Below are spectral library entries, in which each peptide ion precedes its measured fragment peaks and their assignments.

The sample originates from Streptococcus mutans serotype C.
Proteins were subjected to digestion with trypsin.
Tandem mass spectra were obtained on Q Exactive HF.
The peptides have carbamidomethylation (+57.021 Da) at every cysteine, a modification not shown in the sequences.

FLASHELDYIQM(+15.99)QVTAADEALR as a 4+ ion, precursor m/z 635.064
175.119 7 y_1
201.123 6 VT internal
217.137 5
228.133 5 QV internal
233.165 32 a_2
249.159 13
254.149 4
258.089 4
261.160 6 b_2
274.220 4
276.101 17 QM(+15.99) internal
288.200 4 y_2
303.699 9
359.239 14 y_3
425.177 5 ASHE internal
488.282 28 y_4
539.258 8
603.308 13 y_5
653.288 6
674.348 35 y_6
685.328 6 b_6
737.379 7
745.386 38 y_7
766.377 4
789.443 6
816.353 8
846.431 100 y_8
913.437 21 b_8
929.433 6
945.488 17 y_9
1016.556 5
1025.513 16
1073.538 5 y_10
1076.505 46 b_9
1189.572 16 b_10
1317.654 5 b_11
Match probability: 99%

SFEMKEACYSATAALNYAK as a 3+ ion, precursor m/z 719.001
173.092 7 AT internal
175.119 8
187.144 47
199.180 34
205.099 12
207.113 100 a_2
215.140 24
218.149 10 y_2
226.118 6
227.176 7
228.135 6 LN internal
235.107 35 b_2
260.198 6
303.673 93
328.224 6
364.150 21 b_3
381.214 20 y_3
495.257 21 y_4
608.337 23 y_5
679.378 55 y_6
744.392 8
750.416 33 y_7
751.406 9
807.418 7
823.367 8 b_7
851.454 34 y_8
888.502 9
892.376 7
907.462 11
922.488 23 y_9
983.398 18 b_8
1009.525 9 y_10
Match probability: 99%

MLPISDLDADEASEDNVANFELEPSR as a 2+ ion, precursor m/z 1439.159
211.143 13 LP internal
217.137 12 a_2
217.243 14
217.268 25
245.130 10 b_2
298.174 15 PIS internal
303.651 13
303.691 16
342.183 12 b_3
359.203 100 y_3
413.205 50
488.245 39 y_4
526.285 8 PISDL internal
601.328 29 y_5
641.310 31 PISDLD internal
712.349 8 y_6-H2O
728.274 8
730.371 27 y_6
827.372 11
877.428 11 y_7
991.470 33 y_8
992.486 12
1062.512 64 y_9
1275.616 37 y_11
1390.643 27 y_12
1519.682 12 y_13
1606.738 50 y_14
1677.744 36 y_15
1806.798 12 y_16
1921.788 21 y_17
1922.817 29
1992.807 32
2107.864 33 y_19
2423.978 12
2634.095 9
Match probability: 99%